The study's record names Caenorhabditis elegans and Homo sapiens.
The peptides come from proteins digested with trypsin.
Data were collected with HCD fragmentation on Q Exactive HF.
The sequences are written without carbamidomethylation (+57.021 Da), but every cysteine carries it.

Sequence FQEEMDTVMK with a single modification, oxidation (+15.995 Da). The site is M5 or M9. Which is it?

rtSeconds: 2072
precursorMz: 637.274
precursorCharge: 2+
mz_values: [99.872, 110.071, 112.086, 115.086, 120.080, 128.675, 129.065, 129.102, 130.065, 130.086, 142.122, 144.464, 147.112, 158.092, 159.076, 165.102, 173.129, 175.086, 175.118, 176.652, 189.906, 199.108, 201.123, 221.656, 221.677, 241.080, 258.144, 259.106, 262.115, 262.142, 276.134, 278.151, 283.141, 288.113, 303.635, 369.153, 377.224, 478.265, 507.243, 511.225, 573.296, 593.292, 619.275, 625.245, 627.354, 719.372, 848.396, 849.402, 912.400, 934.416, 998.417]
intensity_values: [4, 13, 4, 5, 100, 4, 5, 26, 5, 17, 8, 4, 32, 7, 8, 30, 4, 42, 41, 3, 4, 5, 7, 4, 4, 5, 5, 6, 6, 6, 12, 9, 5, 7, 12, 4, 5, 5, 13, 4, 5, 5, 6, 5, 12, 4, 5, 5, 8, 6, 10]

Result: site M5, FQEEM[+15.9949]DTVMK. Ion(s) y2 at 278.151, y3 at 377.224 and y4 at 478.265: match for M5, no match for M9.

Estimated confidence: firm, 99%
Labelled peaks: immonium F 120.080 | y1-H2O 129.102 | y1-NH3 130.086 | y1 147.112 | b2-NH3 259.106 | b2 276.134 | y2 278.151 | y3 377.224 | y4 478.265 | y5 593.292 | y8-CH4SO 934.416 | y8 998.417